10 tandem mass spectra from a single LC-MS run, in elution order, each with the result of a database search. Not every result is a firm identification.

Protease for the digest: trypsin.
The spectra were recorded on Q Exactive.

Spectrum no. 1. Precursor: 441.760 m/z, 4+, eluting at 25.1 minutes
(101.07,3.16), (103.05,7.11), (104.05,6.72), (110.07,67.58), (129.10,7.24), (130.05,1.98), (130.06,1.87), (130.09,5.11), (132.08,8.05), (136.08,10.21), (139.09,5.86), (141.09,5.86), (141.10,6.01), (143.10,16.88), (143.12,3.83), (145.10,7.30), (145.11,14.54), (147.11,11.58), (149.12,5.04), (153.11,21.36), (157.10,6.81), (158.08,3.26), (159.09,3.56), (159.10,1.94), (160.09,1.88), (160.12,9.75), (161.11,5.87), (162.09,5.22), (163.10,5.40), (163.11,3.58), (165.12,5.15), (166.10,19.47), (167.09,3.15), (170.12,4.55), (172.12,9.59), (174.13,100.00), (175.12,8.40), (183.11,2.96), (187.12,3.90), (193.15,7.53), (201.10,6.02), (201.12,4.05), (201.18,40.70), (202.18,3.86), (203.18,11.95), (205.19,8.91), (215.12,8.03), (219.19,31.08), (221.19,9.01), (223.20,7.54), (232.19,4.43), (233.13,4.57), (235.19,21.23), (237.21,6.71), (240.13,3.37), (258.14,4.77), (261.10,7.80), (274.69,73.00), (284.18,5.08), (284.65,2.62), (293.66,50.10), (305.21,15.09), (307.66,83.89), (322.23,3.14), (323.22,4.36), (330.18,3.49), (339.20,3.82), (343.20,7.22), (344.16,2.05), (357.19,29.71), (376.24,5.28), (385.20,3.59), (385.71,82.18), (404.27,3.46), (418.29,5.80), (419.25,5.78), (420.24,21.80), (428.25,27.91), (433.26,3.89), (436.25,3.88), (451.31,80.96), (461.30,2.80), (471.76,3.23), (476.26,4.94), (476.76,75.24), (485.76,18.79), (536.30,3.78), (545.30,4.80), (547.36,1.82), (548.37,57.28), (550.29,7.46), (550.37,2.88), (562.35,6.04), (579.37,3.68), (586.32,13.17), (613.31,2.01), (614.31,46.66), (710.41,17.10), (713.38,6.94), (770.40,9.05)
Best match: [iTRAQ8plex]-N[Deamidated]GHVGISFVPK[iTRAQ8plex]
Match confidence: 98%
Ion assignments:
mz,ion
307.66,b3^2
385.71,b5^2
451.31,y1
476.76,b7-H2O^2
274.69,y2^2
110.07,Imm-H
548.37,y2
614.31,b3
357.19,b4^2
420.24,b1
485.76,b7^2
305.21,intact tag
586.32,a3
770.40,b5
550.29,b8-H2O^2
129.10,internal-VG-CO
713.38,b4
157.10,internal-VG
258.14,internal-GIS
201.12,internal-IS
240.13,internal-GIS-H2O
183.11,internal-IS-H2O

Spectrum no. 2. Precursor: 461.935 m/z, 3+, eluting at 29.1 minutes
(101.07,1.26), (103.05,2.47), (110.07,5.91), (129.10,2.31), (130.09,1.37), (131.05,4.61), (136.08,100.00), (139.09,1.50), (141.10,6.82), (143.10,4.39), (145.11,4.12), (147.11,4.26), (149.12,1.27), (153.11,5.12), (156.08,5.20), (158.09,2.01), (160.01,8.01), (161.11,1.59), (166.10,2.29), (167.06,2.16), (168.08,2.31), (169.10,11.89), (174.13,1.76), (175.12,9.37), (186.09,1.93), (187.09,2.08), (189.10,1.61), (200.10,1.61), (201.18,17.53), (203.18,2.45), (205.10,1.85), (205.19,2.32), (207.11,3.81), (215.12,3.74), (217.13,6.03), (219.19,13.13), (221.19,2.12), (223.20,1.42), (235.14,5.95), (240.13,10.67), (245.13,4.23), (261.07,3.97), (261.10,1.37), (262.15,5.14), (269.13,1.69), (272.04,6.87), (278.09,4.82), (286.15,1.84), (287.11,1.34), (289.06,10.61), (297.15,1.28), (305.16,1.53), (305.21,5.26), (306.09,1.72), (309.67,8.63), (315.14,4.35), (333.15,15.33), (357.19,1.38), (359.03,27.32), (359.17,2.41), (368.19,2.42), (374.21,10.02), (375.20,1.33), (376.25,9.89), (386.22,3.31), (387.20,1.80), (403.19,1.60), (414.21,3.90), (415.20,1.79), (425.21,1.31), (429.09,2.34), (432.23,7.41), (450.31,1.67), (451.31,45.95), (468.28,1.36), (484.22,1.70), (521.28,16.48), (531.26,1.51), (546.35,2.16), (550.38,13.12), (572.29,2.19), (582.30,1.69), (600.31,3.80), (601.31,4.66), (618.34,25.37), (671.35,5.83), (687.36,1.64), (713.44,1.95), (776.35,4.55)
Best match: QGFVPAAYVK[iTRAQ8plex]
Match confidence: 99%
Ion assignments:
mz,ion
136.08,Imm-Y
451.31,y1
333.15,b3
550.38,y2
240.13,internal-PAA
432.23,b4
671.35,b7
305.21,intact tag
315.14,b3-H2O
414.21,b4-H2O
600.31,b6
168.08,b2-H2O
158.09,a2
713.44,y3
186.09,b2
415.20,b4-NH3
582.30,b6-H2O
403.19,internal-PAAY
305.16,a3
468.28,y6-NH3^2
101.07,a1

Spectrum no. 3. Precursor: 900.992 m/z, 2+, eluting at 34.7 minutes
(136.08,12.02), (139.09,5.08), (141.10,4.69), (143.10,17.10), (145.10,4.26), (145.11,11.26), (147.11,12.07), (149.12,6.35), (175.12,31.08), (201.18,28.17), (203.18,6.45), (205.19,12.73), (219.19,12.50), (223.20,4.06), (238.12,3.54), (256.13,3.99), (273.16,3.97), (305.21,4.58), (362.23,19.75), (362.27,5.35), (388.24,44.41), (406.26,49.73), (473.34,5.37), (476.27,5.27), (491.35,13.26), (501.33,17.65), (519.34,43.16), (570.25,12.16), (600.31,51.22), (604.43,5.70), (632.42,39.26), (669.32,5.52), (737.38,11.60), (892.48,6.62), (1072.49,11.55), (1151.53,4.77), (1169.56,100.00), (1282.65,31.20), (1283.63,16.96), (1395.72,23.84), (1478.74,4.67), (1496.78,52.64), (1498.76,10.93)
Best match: [iTRAQ8plex]-TILP[Oxidation]AAAQDVYYR
Match confidence: 30%
Ion assignments:
mz,ion
1169.56,y10
600.31,y4
406.26,b1
519.34,b2
632.42,b3
1282.65,y11
175.12,y1
1395.72,y12
501.33,b2-H2O
491.35,a2
570.25,internal-P[Oxidation]AAAQD
136.08,Imm-Y
892.48,precursor-NH3^2
604.43,a3
1151.53,y10-H2O
305.21,intact tag
256.13,internal-P[Oxidation]AA

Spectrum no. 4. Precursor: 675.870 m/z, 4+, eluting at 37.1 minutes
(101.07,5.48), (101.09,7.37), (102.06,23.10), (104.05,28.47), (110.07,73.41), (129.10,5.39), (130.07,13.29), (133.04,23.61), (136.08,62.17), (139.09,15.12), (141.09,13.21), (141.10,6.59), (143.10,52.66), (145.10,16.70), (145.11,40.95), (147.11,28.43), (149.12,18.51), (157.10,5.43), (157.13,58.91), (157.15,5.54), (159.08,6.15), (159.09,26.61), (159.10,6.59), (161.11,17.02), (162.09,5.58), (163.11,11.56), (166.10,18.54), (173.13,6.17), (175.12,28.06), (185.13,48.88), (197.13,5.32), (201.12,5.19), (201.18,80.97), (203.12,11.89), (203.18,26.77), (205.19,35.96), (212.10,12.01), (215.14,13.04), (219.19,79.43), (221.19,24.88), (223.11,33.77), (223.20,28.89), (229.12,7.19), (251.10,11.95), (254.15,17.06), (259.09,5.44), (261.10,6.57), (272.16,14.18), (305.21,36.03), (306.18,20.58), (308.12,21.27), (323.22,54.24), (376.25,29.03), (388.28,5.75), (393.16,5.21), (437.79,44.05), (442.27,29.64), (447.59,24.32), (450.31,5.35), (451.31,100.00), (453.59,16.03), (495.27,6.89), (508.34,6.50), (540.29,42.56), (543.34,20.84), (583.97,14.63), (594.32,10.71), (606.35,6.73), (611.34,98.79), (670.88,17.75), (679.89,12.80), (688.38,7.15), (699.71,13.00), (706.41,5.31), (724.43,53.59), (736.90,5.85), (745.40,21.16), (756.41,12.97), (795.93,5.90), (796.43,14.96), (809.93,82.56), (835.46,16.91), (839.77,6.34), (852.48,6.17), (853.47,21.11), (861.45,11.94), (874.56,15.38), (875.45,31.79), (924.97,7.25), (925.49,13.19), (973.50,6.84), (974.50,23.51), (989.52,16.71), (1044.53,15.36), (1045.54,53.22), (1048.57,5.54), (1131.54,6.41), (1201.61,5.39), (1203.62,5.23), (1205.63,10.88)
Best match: [iTRAQ8plex]-LATYGITVAELTGDHQ[Deamidated]LC[Carbamidomethyl]K[iTRAQ8plex] selected as M+1
Match confidence: 15%
Not ruled out: [iTRAQ8plex]-LATYGITVAELTGDHQLC[Carbamidomethyl]K[iTRAQ8plex] selected as M+2 - 10%
The 1 Da shift has two readings: isotope or deamidation.
Ion assignments (top candidate):
mz,ion
451.31,y1
611.34,y2
110.07,Imm-H
136.08,Imm-Y
724.43,y3
133.04,Imm-C(cam)
974.50,y5-NH3+i
102.06,Imm-E
853.47,y4
306.18,y2^2
254.15,internal-GIT-H2O
835.46,y4-H2O
272.16,internal-GIT
594.32,y2-NH3
973.50,y5-NH3

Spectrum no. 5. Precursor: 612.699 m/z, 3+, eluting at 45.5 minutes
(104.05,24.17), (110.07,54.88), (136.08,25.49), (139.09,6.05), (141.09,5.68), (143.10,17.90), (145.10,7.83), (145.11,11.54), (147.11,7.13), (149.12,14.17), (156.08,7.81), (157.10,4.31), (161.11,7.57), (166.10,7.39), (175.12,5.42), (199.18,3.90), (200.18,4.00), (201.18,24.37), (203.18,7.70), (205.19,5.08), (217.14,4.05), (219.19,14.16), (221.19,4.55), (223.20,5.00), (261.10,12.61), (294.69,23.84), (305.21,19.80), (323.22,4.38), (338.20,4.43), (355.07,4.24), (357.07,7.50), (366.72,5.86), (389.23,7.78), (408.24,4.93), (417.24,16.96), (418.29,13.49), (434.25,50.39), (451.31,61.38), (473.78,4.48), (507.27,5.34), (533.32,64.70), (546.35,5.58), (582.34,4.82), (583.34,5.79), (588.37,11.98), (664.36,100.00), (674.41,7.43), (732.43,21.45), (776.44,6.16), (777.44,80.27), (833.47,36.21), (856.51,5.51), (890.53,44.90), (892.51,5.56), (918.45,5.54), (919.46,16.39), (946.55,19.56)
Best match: none found

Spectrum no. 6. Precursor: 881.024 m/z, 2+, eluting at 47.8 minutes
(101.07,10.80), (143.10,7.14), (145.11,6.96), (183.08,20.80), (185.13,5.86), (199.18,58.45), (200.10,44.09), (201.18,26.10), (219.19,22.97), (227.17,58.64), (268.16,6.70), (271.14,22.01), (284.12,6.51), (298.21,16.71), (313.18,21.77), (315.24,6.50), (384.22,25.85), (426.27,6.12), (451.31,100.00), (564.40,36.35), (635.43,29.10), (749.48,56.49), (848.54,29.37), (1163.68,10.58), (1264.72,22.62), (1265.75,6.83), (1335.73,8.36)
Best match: ILAQATSDLVNAIK[iTRAQ8plex]
Match confidence: 99%
Ion assignments:
mz,ion
451.31,y1
227.17,b2
199.18,a2
749.48,y4
200.10,internal-AQ
564.40,y2
848.54,y5
635.43,y3
384.22,internal-LAQA
1264.72,y9
271.14,internal-AQA
313.18,internal-LAQ
298.21,b3
101.07,Imm-Q
1163.68,y8
426.27,b4

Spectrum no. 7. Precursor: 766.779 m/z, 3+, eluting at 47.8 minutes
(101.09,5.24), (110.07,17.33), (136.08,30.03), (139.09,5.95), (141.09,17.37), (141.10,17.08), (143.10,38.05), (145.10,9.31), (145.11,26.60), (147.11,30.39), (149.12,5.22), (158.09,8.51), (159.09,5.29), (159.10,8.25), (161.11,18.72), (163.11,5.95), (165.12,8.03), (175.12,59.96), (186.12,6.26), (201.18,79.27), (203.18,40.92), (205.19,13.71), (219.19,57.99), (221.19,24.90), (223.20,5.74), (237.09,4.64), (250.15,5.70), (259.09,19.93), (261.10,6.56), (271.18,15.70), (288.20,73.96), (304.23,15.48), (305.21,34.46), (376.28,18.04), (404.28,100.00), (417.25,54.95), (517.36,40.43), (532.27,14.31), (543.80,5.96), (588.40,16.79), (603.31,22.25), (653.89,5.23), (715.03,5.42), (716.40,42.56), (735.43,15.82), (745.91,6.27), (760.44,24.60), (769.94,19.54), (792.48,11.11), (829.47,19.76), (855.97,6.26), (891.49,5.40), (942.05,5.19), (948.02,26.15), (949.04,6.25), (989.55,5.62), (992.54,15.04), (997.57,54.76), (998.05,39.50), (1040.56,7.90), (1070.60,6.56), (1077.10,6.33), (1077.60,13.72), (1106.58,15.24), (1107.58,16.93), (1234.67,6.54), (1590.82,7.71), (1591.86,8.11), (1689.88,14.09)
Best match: [iTRAQ8plex]-VLAGDK[iTRAQ8plex]NFITAE[Methyl]ELR
Match confidence: 75%
Not ruled out: [iTRAQ8plex]-VLAGDK[iTRAQ8plex]NFITAEE[Methyl]LR - 5%
Same sequence; the site is what is uncertain.
Ion assignments (top candidate):
mz,ion
404.28,b1
288.20,y2
175.12,y1
417.25,y3
997.57,b13-NH3^2
517.36,b2
305.21,intact tag
948.02,y14^2
760.44,b5
769.94,y10^2
376.28,a1
1107.58,y9+i
588.40,b3
271.18,y2-NH3
1106.58,y9
992.54,y8
158.09,y1-NH3
855.97,y12^2
891.49,y13^2
653.89,b7^2

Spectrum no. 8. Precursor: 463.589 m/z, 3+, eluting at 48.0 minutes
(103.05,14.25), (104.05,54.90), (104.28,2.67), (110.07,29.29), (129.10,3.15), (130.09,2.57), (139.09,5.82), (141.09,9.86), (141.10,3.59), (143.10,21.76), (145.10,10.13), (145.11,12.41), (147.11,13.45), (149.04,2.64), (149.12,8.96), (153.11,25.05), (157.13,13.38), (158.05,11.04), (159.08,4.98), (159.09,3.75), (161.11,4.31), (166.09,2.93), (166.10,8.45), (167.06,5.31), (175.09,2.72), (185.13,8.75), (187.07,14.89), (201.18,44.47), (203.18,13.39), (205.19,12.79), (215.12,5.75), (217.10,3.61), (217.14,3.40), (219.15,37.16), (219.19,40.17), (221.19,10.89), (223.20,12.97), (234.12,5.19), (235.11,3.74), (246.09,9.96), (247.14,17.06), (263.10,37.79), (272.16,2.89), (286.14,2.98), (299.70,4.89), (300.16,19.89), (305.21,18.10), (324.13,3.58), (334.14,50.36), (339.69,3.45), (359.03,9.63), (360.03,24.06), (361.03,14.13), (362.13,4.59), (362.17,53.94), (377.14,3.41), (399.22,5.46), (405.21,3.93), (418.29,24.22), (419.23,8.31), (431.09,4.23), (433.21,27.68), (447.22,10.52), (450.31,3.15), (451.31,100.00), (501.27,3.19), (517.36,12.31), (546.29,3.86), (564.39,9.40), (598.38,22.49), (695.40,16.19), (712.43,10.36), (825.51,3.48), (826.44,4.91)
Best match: VFDAIMNFK[iTRAQ8plex]
Match confidence: 99%
Ion assignments:
mz,ion
451.31,y1
104.05,Imm-M
362.17,b3
334.14,internal-FDA
219.15,a2
433.21,b4
598.38,y2
300.16,internal-DAI
247.14,b2
695.40,y3-NH3
447.22,internal-FDAI
712.43,y3
826.44,y4-NH3
299.70,y2^2
405.21,a4
546.29,b5

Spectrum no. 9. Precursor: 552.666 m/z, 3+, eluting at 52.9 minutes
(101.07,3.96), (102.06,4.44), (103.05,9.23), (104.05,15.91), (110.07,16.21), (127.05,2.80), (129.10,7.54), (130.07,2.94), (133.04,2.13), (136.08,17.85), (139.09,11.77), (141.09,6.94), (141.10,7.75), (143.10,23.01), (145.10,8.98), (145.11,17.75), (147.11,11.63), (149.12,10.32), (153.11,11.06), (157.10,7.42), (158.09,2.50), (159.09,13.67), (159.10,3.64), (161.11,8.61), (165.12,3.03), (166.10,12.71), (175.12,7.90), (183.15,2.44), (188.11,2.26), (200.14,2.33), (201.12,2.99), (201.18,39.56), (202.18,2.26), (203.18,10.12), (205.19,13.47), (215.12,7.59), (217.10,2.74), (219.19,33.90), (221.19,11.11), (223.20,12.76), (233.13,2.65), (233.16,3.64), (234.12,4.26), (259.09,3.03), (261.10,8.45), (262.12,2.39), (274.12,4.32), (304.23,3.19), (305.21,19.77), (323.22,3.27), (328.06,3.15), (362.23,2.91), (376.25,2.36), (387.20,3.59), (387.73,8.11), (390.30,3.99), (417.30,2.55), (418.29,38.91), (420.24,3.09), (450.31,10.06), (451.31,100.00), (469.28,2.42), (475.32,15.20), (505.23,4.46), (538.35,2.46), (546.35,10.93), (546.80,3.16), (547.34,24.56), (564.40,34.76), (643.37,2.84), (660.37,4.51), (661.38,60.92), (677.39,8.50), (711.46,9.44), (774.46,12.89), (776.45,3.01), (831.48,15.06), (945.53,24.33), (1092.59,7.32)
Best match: [iTRAQ8plex]-LENIGNFIK[iTRAQ8plex]
Match confidence: 99%
Specificity: one end was not made by the enzyme
Ion assignments:
mz,ion
451.31,y1
661.38,b3
418.29,b1
564.40,y2
547.34,b2
945.53,b6
831.48,b5
774.46,b4
711.46,y3
1092.59,b7
102.06,Imm-E
390.30,a1
643.37,b3-H2O

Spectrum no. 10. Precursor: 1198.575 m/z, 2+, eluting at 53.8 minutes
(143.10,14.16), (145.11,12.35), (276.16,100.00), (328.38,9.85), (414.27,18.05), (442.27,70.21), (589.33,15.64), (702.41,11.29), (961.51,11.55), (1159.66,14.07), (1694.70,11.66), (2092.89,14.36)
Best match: [iTRAQ8plex]-HFIMQVVC[Carbamidomethyl]EATQC[Carbamidomethyl]PDTR
Match confidence: 90%
Ion assignments:
mz,ion
276.16,y2
442.27,b1
414.27,a1
589.33,b2
1159.66,b7
1694.70,y14
961.51,b5
702.41,b3